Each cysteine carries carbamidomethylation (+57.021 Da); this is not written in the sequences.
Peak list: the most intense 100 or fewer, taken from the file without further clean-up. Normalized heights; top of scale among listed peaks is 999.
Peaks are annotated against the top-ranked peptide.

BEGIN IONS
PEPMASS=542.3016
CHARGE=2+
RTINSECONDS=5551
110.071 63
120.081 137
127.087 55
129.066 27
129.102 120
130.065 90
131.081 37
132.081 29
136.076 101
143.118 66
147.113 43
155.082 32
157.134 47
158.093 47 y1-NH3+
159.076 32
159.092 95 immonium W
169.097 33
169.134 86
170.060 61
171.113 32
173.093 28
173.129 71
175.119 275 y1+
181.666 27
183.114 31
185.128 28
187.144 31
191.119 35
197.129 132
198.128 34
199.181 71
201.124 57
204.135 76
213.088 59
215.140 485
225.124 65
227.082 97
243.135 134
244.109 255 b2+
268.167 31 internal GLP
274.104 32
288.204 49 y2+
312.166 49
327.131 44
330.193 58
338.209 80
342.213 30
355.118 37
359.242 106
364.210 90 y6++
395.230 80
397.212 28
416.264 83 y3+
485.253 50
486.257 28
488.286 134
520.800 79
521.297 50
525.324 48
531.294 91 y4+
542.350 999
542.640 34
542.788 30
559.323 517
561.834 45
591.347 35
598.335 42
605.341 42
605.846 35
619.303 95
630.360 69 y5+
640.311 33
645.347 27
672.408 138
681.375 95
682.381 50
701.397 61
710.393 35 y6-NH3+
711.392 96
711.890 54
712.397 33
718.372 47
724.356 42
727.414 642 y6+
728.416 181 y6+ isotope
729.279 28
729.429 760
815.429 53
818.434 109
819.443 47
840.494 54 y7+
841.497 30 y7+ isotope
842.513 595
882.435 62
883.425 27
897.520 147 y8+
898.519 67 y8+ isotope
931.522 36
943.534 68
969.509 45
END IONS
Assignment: WGLPVDQLR
Reliability: very strong, 99%
Formula: C50H78N14O13; Monoisotopic mass: 1082.5873 Da; Error: +1.3 ppm; Intensity explained: 22%; Taxon: Mycobacterium tuberculosis; Measured neutral mass: 1082.589 Da; Residues whose order the peaks leave open: none
Another precursor seems to contribute: EILGIAEAIR (2+), giving 243.14 b2+, 359.24 y3+, 488.29 y4+, 559.32 y5+, 672.41 y6+, 729.43 y7+, 842.51 y8+

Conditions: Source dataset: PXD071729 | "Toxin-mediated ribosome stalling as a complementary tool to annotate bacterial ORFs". The sample derives from Mycobacterium tuberculosis H37Rv. For digestion, trypsin was used. The data come from Orbitrap Eclipse.